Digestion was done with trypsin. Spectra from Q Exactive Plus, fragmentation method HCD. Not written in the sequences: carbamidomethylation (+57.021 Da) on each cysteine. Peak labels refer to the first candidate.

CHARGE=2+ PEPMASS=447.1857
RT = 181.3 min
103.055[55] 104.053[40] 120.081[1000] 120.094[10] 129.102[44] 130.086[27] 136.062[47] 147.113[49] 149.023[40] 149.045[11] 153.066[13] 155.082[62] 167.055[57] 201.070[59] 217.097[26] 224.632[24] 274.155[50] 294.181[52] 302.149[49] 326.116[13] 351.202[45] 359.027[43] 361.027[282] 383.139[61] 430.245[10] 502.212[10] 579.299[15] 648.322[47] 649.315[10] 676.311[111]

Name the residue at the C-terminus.
Lysine (K)

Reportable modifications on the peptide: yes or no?
Affirmative: phosphorylation on S2.

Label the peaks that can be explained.
y1 +K at 147.113; y2 +F at 294.181; y3 +G at 351.202; y4^2+ +P at 224.632; y5 +M at 579.299; y1-H2O at 129.102; y1-NH3 at 130.086; y4-H2O at 430.245; y6-H3PO4 at 648.322; b2-H3PO4 at 217.097; b5-H3PO4 at 502.212; internal-PG at 155.082; internal-PGF at 302.149; immonium M at 104.053; immonium F at 120.081

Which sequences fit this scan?
FS(ph)MPGFK (secure, 99%)

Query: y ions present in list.
y1, y2, y3, y4 and y5.

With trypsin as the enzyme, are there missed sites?
It has none.